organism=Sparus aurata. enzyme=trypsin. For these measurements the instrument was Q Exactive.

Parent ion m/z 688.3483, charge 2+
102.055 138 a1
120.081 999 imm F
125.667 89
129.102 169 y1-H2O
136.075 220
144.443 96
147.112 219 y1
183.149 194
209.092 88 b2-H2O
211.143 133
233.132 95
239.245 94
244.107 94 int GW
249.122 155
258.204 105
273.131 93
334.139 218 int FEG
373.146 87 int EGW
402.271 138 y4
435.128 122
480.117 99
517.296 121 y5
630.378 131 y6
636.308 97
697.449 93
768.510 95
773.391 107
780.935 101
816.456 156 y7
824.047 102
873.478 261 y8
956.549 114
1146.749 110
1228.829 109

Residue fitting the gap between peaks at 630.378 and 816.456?
Taking the difference yields 186.078, in agreement with tryptophan (W), residue mass 186.079.

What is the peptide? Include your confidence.
EPFEGWLDLAAK
Chance of being right: 0.99

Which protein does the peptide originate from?
Si:dkey-267n13.1 (zgc:110239, A0A671UJQ7), residues 49 to 60.

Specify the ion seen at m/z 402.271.
m/z 402.271 is labelled y4, which refers to the last 4 residues (LAAK), charge 1+.